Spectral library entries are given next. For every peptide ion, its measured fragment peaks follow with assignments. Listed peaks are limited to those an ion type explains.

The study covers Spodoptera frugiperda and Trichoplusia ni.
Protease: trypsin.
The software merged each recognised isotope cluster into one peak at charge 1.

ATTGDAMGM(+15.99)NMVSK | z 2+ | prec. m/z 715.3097
129.102 / 14 y1-H2O+
145.098 / 9 a2+
147.113 / 11 y1+
155.081 / 9 b2-H2O+
173.092 / 16 b2+
234.145 / 42 y2+
256.092 / 8 TGD-H2O internal
256.129 / 13 b3-H2O+
274.104 / 48 TGD internal
578.296 / 13 y5+
718.356 / 47 y7-CH4SO+
782.350 / 100 y7+
913.397 / 81 y8+
920.430 / 29 y9-CH4SO+
984.434 / 44 y9+
1099.467 / 27 y10+
1156.487 / 33 y11+
1257.540 / 13 y12+
Confidence: 0.95

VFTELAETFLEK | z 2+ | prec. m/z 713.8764
120.081 / 52 Imm-F
129.102 / 7 y1-H2O+
147.113 / 11 y1+
219.149 / 81 a2+
247.144 / 37 b2+
249.124 / 9 FT internal
258.146 / 7 y2-H2O+
276.155 / 11 y2+
330.181 / 10 b3-H2O+
344.184 / 10 TEL internal
348.191 / 10 b3+
360.156 / 12 FTE-H2O internal
378.168 / 9 FTE internal
389.239 / 13 y3+
459.226 / 6 b4-H2O+
491.248 / 11 FTEL internal
536.308 / 18 y4+
637.357 / 26 y5+
766.398 / 34 y6+
837.436 / 82 y7+
950.520 / 70 y8+
1079.562 / 46 y9+
1162.594 / 9 y10-H2O+
1180.608 / 100 y10+
1309.675 / 16 y11-H2O+
1327.680 / 16 y11+
Confidence: 0.99